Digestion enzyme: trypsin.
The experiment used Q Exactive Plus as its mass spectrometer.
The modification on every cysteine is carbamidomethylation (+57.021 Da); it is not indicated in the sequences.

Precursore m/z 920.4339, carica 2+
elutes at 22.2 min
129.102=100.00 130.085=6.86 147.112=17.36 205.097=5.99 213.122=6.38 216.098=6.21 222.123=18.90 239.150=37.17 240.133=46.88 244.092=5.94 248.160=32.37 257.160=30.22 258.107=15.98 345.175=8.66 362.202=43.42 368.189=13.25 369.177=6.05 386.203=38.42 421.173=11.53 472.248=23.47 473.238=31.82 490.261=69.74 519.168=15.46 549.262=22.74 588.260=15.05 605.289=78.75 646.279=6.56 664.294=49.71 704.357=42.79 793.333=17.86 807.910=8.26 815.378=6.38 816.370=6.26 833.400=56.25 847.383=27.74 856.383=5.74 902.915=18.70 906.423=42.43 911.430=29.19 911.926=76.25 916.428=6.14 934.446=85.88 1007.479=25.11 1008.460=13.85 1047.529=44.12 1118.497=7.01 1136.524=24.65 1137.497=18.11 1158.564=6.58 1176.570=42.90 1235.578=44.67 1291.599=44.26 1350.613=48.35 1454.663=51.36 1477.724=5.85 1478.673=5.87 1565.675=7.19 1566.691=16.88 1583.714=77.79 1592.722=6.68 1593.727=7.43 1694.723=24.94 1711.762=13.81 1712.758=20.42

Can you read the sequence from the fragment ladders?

The precursor appears at m/z 920.4339 with charge 2+; its neutral mass is 1838.853 Da.

y ladder from the C-terminus, baseline water + proton = 19.018:
y1 147.112: +128.094 = K
y2 248.160: +101.048 = T
y3 362.202: +114.042 = N
y4 490.261: +128.059 = Q
y5 605.289: +115.028 = D
y6 704.357: +99.068 = V
y7 833.400: +129.043 = E
y8 934.446: +101.046 = T
y9 1047.529: +113.083 = L/I
y10 1176.570: +129.041 = E
y11 1291.599: +115.029 = D
y12 1454.663: +163.064 = Y
y13 1583.714: +129.051 = E
y14 1711.762: +128.048 = Q
Delta mass, final y ion to intact peptide (MH+): 128.10 = K

From a start of one proton (1.007), the b ions read from the N-terminal end:
b2 257.160: +256.153 = a gap that fits K + Q (order open)
b3 386.203: +129.043 = E
b4 549.262: +163.059 = Y
b5 664.294: +115.032 = D
b6 793.333: +129.039 = E
b7 906.423: +113.090 = L/I
b8 1007.479: +101.056 = T
b9 1136.524: +129.045 = E
b10 1235.578: +99.054 = V
b11 1350.613: +115.035 = D
b12 1478.673: +128.060 = Q
b13 1592.722: +114.049 = N
Taking water and the last b ion from MH+ leaves 229.13 = a gap that fits K + T (order open)

The matched sequence, KQEYDELTEVDQNTK, has a theoretical mass of 1838.853 Da. Telling L from I takes more than these masses.

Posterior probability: 99%
Peaks accounted for: 129.102 -> y1-H2O+; 130.085 -> y1-NH3+; 147.112 -> y1+; 216.098 -> int(NT); 239.150 -> b2-H2O+; 240.133 -> b2-NH3+; 244.092 -> int(DQ); 248.160 -> y2+; 257.160 -> b2+; 258.107 -> int(QE); 345.175 -> y3-NH3+; 362.202 -> y3+; 368.189 -> b3-H2O+; 369.177 -> b3-NH3+; 386.203 -> b3+; 421.173 -> int(QEY); 472.248 -> y4-H2O+; 473.238 -> y4-NH3+; 490.261 -> y4+; 549.262 -> b4+; 588.260 -> y5-NH3+; 605.289 -> y5+; 646.279 -> b5-H2O+; 664.294 -> b5+; 704.357 -> y6+; 793.333 -> b6+; 815.378 -> y7-H2O+; 816.370 -> y7-NH3+; 833.400 -> y7+; 847.383 -> b14++; 856.383 -> y14++; 906.423 -> b7+; 911.430 -> prec-H2O++; 911.926 -> prec-NH3++; 916.428 -> y8-H2O+; 934.446 -> y8+; 1007.479 -> b8+; 1047.529 -> y9+; 1118.497 -> b9-H2O+; 1136.524 -> b9+; 1158.564 -> y10-H2O+; 1176.570 -> y10+; 1235.578 -> b10+; 1291.599 -> y11+; 1350.613 -> b11+; 1454.663 -> y12+; 1478.673 -> b12+; 1565.675 -> y13-H2O+; 1566.691 -> y13-NH3+; 1583.714 -> y13+; 1592.722 -> b13+; 1593.727 -> b13+ isotope; 1694.723 -> y14-NH3+; 1711.762 -> y14+; 1712.758 -> y14+ isotope